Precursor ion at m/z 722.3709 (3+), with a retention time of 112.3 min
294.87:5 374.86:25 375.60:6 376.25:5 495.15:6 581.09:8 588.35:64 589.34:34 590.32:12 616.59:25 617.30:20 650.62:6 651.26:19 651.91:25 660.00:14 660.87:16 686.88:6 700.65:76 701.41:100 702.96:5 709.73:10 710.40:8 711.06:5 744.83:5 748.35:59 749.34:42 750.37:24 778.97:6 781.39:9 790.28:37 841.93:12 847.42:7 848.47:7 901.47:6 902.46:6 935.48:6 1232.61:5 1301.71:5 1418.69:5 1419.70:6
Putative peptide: (tmt)-GLIQEMSGDASVC(cam)PDK(tmt)
Confidence: probable, 90%
Alternatives: none close
PTMs: a TMT 6/10/11-plex tag on the N-terminus, carbamidomethylation on C13 and a TMT 6/10/11-plex tag on K16
Calculated monoisotopic mass: 2164.0910 Da
Precursor error: -0.1 ppm
Intensity explained: 42%
Cleavages seen: 6 of 15
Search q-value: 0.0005
Organism: Homo sapiens
Observed mass: 2164.091 Da
Matched peaks: y1 at 376.25 | y3 at 588.35 | y3++ at 294.87 | y4 at 748.35 | y4++ at 374.86 | y5 at 847.42 | b6 at 901.47 | b10++ at 616.59 | b11++ at 660.00 | b12++ at 709.73 | b12-H2O++ at 700.65 | b11-H2O++ or b11-NH3++ at 651.26

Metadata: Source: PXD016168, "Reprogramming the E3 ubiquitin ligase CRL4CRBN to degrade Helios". Organism of origin: Homo sapiens. Urea lysis, reduction/alkylation, methanol/chloroform precipitation, LysC/trypsin digestion, TMT 11-plex labelling, high-pH reversed-phase fractionation into 24 pooled fractions; nanoLC 190 min gradient on Orbitrap Fusion Lumos. Sample details: run type: fraction series; strain: Jurkat; material: cells; health: T-cell acute lymphoblastic leukemia cell line; time: 4 hours; tmt channels: vehicle (DMSO) x3, ALV1 1 µM, ALV2 1 µM; fraction: 2. Digestion was done with trypsin. Acquisition details: instrument Orbitrap Fusion Lumos, fragmentation CID. Fragment masses are of low resolution, good to about 0.5 m/z.